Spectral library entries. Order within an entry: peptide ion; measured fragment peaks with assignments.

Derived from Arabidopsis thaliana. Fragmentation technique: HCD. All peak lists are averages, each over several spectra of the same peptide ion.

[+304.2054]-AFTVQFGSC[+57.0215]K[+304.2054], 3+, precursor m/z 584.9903
[376.246, 999] b1; [606.352, 565] b3-H2O; [523.314, 464] b2; [201.184, 442]; [624.362, 345] b3; [451.314, 331] y1; [203.183, 244]; [219.195, 231];
[231.113, 193]; [495.319, 171] a2; [305.210, 146] whole tag; [133.043, 143] imm(C(cam)); [145.101, 138]; [141.093, 136]; [580.332, 134]; [221.194, 131];
[205.190, 129]; [143.100, 128]; [145.108, 121]; [101.071, 110] imm(Q); [303.679, 108]; [723.431, 104] b4; [755.398, 96] y4; [173.128, 90];
[611.344, 85] y2; [136.075, 82]; [139.086, 80]; [147.109, 76]; [348.252, 76] a1; [705.421, 73] b4-H2O; [306.176, 71] y2^2; [223.200, 71];
[259.107, 71]; [205.097, 70] internal-FG; [851.490, 70] b5; [596.368, 66] a3; [129.102, 62]; [215.121, 60]; [149.116, 60]; [228.134, 60] internal-VQ;
[230.128, 57]; [304.226, 52]; [153.109, 50]; [163.111, 44]; [302.150, 44]; [186.092, 42]; [375.243, 40]; [159.104, 40];
[161.110, 40]; [130.086, 37]; [188.110, 35]; [233.131, 32]; [211.107, 26]
Chance of being right: 99%

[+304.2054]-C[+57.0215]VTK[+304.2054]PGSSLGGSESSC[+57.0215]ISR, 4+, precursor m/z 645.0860
[549.329, 999] b4^2; [201.184, 840]; [709.328, 803] y6; [203.183, 553]; [465.238, 537] b1; [175.119, 535] y1; [219.194, 533]; [434.250, 380];
[622.296, 379] y5; [141.093, 346]; [110.071, 334]; [311.134, 332]; [221.193, 330]; [375.234, 330] y3; [205.189, 324]; [1039.447, 318] y10;
[305.209, 313] whole tag; [262.151, 300] y2; [109.482, 294]; [564.305, 292] b2; [535.267, 287] y4; [147.109, 286]; [374.230, 270]; [145.101, 270];
[155.081, 243]; [535.328, 235]; [109.498, 215]; [210.026, 210]; [139.086, 208]; [149.115, 200]; [451.315, 197]; [293.122, 195];
[242.111, 188] internal-PGS; [133.043, 184] imm(C(cam)); [704.391, 180] b8-H2O^2; [102.055, 179] imm(E); [141.102, 177]; [136.076, 177]; [143.100, 172]; [246.125, 170];
[224.103, 169] internal-PGS-H2O; [838.378, 167] y7; [109.465, 162]; [153.108, 158]; [217.082, 158]; [548.828, 155]; [199.071, 148]; [248.067, 136];
[158.093, 130] y1-NH3; [1917.373, 129]; [388.285, 125]; [313.114, 119]
Chance of being right: 99%

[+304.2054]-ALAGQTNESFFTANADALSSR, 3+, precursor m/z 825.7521
[376.246, 999] b1; [489.330, 720] b2; [533.303, 587] y5; [560.367, 523] b3; [175.118, 350] y1; [745.446, 308] b5; [617.388, 243] b4; [186.087, 240] internal-GQ;
[833.413, 193] y8; [158.092, 179] y1-NH3; [461.334, 160] a2; [349.182, 145] y3; [201.183, 136]; [129.066, 129] internal-AG; [207.112, 123]; [648.330, 123] y6;
[216.097, 115] internal-TN; [634.414, 110]; [226.082, 108] internal-NE-H2O; [332.155, 108] y3-NH3; [372.150, 106] internal-ANAD; [231.113, 103]; [305.210, 97] whole tag; [245.124, 90] y2-NH3;
[244.092, 88] internal-NE; [348.251, 85] a1; [212.103, 85]; [141.093, 84]; [262.151, 80] y2; [267.148, 80]; [101.071, 78] imm(Q); [219.194, 76];
[244.140, 75] y2-H2O
Chance of being right: 99%

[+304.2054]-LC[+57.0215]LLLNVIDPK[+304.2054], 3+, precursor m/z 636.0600
[548.367, 999] y2; [691.407, 879] b3; [578.323, 763] b2; [418.293, 711] b1; [804.491, 570] b4; [451.314, 418] y1; [201.184, 408]; [487.314, 406];
[274.687, 273] y2^2; [219.194, 264]; [186.123, 222] internal-NV-CO; [203.183, 216]; [663.412, 212]; [228.134, 164] internal-LN; [133.043, 158] imm(C(cam)); [305.209, 155] whole tag;
[289.665, 151]; [550.330, 150] a2; [600.398, 148]; [221.194, 144]; [1031.616, 139] b6; [205.189, 138]; [917.574, 135] b5; [143.100, 119];
[776.495, 116] a4; [141.093, 112]; [141.102, 108]; [215.121, 97]; [223.200, 95]; [147.109, 93]; [284.178, 91]; [390.298, 85] a1;
[214.118, 79] internal-NV; [199.180, 78] internal-LL-CO; [300.703, 72]; [139.086, 71]; [183.112, 69]; [244.162, 55]; [185.165, 51]; [274.122, 48] internal-C[+57.0215]L;
[246.126, 47] internal-C[+57.0215]L-CO; [169.097, 46]; [227.175, 45] internal-LL
Chance of being right: 99%

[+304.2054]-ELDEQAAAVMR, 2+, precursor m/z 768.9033
[175.119, 999] y1; [875.440, 808] y8; [434.251, 736] b1; [201.184, 466]; [662.362, 460] b3; [289.132, 398] y2-NH3; [746.399, 323] y7; [1232.597, 304];
[1103.550, 286] y10; [203.183, 268]; [919.456, 267] b5; [245.077, 245] internal-DE; [990.477, 233] b6; [158.092, 192] y1-NH3; [791.405, 192] b4; [306.157, 178] y2;
[373.134, 169] internal-DEQ; [618.335, 157] y6; [205.190, 156]; [145.100, 153]; [311.135, 151]; [141.093, 135]; [857.429, 129] y8-H2O; [476.267, 125] y4;
[109.469, 125]; [174.069, 122]; [219.194, 121]; [109.436, 115]; [382.169, 115]; [547.286, 113] y5; [214.119, 102] internal-AAA; [340.149, 101] internal-LDE-H2O;
[240.097, 100]; [358.160, 96] internal-LDE; [547.349, 94] b2; [102.055, 93] imm(E); [729.372, 91] y7-NH3; [143.099, 90]; [203.121, 89]; [1214.588, 84] b9-NH3;
[170.995, 82]; [991.468, 75] b6 iso1; [161.111, 71]; [200.102, 70] internal-QA; [109.336, 66]; [171.048, 55]
Chance of being right: 99%

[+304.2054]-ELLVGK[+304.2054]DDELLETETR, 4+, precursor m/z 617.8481
[434.251, 999] b1; [547.334, 782] b2; [276.166, 524] y2; [201.184, 448]; [660.420, 441] b3; [175.118, 324] y1; [635.298, 298] y5; [110.071, 264];
[203.183, 263]; [506.255, 260] y4; [748.380, 235] y6; [219.194, 222]; [205.190, 165]; [259.139, 157] y2-NH3; [145.101, 151]; [519.341, 147] a2;
[158.092, 135] y1-NH3; [102.055, 135] imm(E); [221.193, 133]; [720.378, 132] internal-GK[+304.2054]DD; [141.093, 122]; [215.139, 117] internal-EL-CO; [145.107, 115]; [136.075, 111];
[305.208, 106] whole tag; [143.099, 98]; [632.422, 97] a3; [243.133, 92] internal-EL; [213.086, 85] internal-ET-H2O; [147.109, 80]; [199.180, 78]; [405.209, 75] y3;
[406.257, 74] a1; [153.109, 71]; [231.097, 68] internal-ET
Chance of being right: 99%